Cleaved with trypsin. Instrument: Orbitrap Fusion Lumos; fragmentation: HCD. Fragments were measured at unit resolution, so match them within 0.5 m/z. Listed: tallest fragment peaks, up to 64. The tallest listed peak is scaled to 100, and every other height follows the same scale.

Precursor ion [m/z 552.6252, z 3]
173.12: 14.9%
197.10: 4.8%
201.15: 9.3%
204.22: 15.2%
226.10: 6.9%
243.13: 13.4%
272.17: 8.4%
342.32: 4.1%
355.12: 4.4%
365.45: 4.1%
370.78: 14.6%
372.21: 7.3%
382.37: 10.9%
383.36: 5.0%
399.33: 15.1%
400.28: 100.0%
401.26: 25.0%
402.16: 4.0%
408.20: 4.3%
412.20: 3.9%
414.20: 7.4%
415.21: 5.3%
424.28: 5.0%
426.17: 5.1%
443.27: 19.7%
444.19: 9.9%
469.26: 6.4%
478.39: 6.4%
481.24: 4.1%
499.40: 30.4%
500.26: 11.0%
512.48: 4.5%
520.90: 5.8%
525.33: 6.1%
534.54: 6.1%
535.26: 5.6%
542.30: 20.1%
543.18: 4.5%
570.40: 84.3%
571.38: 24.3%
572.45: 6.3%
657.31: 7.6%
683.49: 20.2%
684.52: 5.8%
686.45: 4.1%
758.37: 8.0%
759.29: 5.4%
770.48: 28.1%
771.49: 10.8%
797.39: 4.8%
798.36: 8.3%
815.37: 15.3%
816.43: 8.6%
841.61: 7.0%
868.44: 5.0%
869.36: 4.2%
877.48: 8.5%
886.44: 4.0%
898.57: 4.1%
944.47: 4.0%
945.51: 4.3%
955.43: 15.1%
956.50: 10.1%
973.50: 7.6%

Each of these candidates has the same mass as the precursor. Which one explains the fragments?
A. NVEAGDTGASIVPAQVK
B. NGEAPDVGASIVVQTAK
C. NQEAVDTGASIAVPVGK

C; NQEAVDTGASIAVPVGK.

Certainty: almost certain
Assigned peaks:
y2	204.22
y4	400.28
y5	499.40
y6	570.40
y7	683.49
y7²⁺	342.32
y8	770.48
y9	841.61
y10	898.57
b2	243.13
b3	372.21
b4	443.27
b5	542.30
b6	657.31
b7	758.37
b8	815.37
b8²⁺	408.20
b9	886.44
b10	973.50
y4-H2O	382.37
b2-NH3	226.10
b3-NH3	355.12
b4-NH3	426.17
b5-NH3	525.33
b8-H2O	797.39
b8-NH3	798.36
b8-H2O²⁺	399.33
b9-H2O	868.44
b10-H2O	955.43
y4 iso1	401.26
b5 iso1	543.18
y6 iso1	571.38
y7 iso1	684.52
b8 iso1	816.43
b10-H2O iso1	956.50